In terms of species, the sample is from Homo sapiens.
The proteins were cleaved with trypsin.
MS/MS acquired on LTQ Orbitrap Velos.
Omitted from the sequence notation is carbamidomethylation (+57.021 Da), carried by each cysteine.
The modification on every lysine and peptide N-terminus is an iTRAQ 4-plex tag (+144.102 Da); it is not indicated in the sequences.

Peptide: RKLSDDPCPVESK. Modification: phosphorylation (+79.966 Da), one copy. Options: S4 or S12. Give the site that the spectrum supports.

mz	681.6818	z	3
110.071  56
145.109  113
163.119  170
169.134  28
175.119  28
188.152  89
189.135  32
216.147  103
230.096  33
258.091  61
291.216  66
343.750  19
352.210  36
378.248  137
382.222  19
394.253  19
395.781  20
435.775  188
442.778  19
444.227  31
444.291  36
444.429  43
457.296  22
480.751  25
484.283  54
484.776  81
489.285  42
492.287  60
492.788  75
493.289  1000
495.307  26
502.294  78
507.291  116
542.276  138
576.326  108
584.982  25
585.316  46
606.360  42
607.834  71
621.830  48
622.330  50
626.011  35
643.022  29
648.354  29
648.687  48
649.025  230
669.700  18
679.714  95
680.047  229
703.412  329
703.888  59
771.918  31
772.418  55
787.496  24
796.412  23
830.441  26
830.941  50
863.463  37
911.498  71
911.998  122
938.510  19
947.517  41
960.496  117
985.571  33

Localization to S4 is in line with b(6) 2+ at 542.276, y(5) at 703.412 and y(7) at 960.496; localization to S12 is not. The modification is assigned to S4: RKLS[+79.9663]DDPCPVESK.

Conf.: 0.99
Ions assigned:
intact tag	145.109
PC-CO internal	230.096
PC internal	258.091
y(1)	291.216
b(3) 2+	343.750
y(5) 2+	352.210
y(2)	378.248
b(5)-H3PO4 2+	435.775
y(7) 2+	480.751
y(3)-H2O	489.285
b(6)-H3PO4 2+	493.289
y(3)	507.291
b(6) 2+	542.276
y(4)	606.360
b(8)-H3PO4 2+	621.830
b(8)-H3PO4 2+ isotope	622.330
precursor-H3PO4 3+	649.025
y(5)	703.412
y(7)	960.496
b(6)-H3PO4	985.571